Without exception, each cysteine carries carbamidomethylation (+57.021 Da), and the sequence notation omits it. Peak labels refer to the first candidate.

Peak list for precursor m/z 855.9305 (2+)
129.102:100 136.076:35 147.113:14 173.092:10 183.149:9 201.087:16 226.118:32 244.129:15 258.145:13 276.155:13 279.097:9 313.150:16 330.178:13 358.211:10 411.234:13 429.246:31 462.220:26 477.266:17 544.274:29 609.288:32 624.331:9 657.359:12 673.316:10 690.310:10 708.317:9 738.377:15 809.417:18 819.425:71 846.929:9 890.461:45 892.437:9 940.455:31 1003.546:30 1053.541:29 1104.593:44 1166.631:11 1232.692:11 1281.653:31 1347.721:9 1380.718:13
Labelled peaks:
ion	m/z
y1-H2O	129.102
imm(Y)	136.076
y1	147.113
a2	173.092
b2	201.087
int(DK)	244.129
y2-H2O	258.145
y2	276.155
int(YD)	279.097
int(PIF)	358.211
y4	462.220
y5	609.288
int(PIFGEE)	673.316
b6-H2O	690.310
b6	708.317
y7	819.425
prec-H2O++	846.929
y8	890.461
b8	892.437
y9	1003.546
y10	1104.593
y11	1232.692
y12	1347.721
Interpretation: EAYDKTLAPIFGEEK [99%]
PTMs: none
Elemental formula: C78H119N17O26
Calculated monoisotopic mass: 1709.8512 Da
Precursor mass error: -2.8 ppm
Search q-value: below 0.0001
Observed mass: 1709.846 Da
Residues whose order the peaks leave open: E1-A2, P9-I10, G12-E13
Looks chimeric with: SNKVDIIMANFTQTK, charge 2, m/z 855.45; its peaks: b3 330.178, b4 429.246, y4 477.266, b5 544.274, y5 624.331, b6 657.359, y6 738.377, y7 809.417, y8 940.455, y9 1053.541, y10 1166.631, y11 1281.653, y12 1380.718

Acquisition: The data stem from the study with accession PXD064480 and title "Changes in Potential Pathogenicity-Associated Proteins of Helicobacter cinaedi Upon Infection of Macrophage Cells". Species: Helicobacter cinaedi CCUG 18818 = ATCC BAA-847. Sample conditions: strain: ATCC BAA-847. The sample was digested using trypsin. Mass spectrometer: Q Exactive HF.